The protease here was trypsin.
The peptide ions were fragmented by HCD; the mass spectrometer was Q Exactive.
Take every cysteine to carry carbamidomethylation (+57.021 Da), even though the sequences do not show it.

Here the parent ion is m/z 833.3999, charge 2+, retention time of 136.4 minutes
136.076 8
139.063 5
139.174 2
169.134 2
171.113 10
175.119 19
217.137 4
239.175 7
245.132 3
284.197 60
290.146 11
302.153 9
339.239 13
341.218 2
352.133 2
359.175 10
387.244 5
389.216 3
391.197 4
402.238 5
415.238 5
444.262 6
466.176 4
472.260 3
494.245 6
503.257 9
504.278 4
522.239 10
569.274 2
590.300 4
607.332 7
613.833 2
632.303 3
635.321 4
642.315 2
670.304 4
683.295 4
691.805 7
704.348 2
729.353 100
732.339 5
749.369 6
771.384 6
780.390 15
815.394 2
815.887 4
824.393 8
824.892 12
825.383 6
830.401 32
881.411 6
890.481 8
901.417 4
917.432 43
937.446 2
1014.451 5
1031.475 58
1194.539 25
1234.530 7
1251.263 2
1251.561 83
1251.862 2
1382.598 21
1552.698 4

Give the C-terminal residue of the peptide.
Arginine (R)

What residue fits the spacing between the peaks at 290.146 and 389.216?
gap=99.070; residue=valine (V); residue mass=99.068

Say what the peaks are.
imm. Y (136.08) | b2 (171.11) | y1 (175.12) | int. LM-CO (217.14) | int. LM (245.13) | b3 (284.20) | y2 (290.15) | int. GLM (302.15) | int. MGY (352.13) | int. GLMG (359.18) | a4 (387.24) | y3 (389.22) | b4 (415.24) | a5 (444.26) | int. MGYN (466.18) | b5 (472.26) | y4 (503.26) | a6 (607.33) | y5 (632.30) | b6 (635.32) | y12-NH3^2+ (683.30) | y12^2+ (691.81) | y6 (729.35) | b7-NH3 (732.34) | b7 (749.37) | parent-H2O^2+ (824.39) | parent-NH3^2+ (824.89) | y7 (830.40) | y8 (917.43) | b9 (937.45) | y9-NH3 (1014.45) | y9 (1031.48) | y10 (1194.54) | y11-NH3 (1234.53) | y11 (1251.56) | y12 (1382.60) | y14 (1552.70)

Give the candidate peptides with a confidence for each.
IGLMGYNSTPENVDR (confidence 0.99)

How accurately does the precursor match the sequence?
The expected m/z is 833.3987, making the error +1.5 ppm.

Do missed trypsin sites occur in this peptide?
No missed sites.

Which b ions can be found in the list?
b2, b3, b4, b5, b6, b7 and b9.